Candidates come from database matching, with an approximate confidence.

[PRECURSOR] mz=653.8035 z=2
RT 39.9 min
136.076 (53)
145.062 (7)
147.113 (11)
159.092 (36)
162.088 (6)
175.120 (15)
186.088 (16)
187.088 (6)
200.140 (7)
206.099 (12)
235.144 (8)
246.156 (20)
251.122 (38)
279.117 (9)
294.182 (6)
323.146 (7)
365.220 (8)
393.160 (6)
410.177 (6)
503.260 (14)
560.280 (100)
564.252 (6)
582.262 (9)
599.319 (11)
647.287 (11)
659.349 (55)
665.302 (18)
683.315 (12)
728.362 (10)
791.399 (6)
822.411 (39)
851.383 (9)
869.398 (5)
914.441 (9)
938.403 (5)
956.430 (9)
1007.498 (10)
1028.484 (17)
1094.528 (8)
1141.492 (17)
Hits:
- MFNWESFAFK | 99%
Mods: none
Formula: C64H83N13O15S
Precursor mass error: +5.5 ppm
Cleavages seen: 7 of 9
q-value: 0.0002
Order not shown by the fragments: M1-F2, S6-F7
Ions assigned: y1 = 147.113 | y2 = 294.182 | y3 = 365.220 | y5 = 599.319 | y6 = 728.362 | y7 = 914.441 | y8 = 1028.484 | b2 = 279.117 | b3 = 393.160 | a2 = 251.122 | imm. W = 159.092

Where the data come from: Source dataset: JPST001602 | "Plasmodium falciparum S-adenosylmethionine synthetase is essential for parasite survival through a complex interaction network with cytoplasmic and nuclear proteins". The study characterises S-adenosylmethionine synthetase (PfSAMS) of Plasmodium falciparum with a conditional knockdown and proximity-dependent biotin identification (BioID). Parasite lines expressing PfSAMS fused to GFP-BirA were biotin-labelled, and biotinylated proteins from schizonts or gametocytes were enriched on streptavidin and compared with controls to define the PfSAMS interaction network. Conditions of this sample: organism: Plasmodium falciparum; strain: NF54; extract: streptavidin pull-down of biotinylated proteins; method: nanoLC-MS/MS Orbitrap Exploris 480 DDA positive mode. Proteins were cut into peptides with trypsin. Dissociation method: HCD.